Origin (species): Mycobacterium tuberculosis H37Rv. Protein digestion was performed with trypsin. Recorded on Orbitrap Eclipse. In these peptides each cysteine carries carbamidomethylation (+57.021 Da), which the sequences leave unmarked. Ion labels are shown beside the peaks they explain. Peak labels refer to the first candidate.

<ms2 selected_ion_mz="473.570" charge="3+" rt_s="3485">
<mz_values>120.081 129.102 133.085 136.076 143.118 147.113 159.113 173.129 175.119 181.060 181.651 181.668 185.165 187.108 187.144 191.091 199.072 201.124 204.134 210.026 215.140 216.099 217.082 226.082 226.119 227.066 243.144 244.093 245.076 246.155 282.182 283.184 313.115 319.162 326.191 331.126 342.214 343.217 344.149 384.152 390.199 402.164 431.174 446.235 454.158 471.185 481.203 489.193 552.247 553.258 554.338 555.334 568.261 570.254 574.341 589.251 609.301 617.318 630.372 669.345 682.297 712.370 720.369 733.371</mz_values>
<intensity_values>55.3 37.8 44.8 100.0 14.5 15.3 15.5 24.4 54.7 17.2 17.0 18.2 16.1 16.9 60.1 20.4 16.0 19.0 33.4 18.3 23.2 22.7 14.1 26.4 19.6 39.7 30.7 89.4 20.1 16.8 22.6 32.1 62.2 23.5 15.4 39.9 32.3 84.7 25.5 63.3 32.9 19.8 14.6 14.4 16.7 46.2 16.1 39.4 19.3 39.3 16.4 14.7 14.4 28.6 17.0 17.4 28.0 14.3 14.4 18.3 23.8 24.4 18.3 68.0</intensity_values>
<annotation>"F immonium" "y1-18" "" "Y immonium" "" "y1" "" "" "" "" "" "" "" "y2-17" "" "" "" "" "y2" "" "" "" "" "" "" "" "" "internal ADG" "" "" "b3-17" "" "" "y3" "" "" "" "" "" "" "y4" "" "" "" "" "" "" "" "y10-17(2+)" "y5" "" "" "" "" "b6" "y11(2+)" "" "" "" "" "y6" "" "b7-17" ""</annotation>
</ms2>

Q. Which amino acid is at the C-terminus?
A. Lysine, i.e. K.

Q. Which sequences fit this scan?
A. LKGAGFYEYADGK 0.99

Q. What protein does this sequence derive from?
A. Probable fatty oxidation protein FadB (fadB, O53872), residues 599 to 611.

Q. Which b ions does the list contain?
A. b6.

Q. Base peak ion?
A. m/z 136.076 is identified as Y immonium, representing the immonium ion of tyrosine.

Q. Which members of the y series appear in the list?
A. y1, y2, y3, y4, y5, y6 and y11.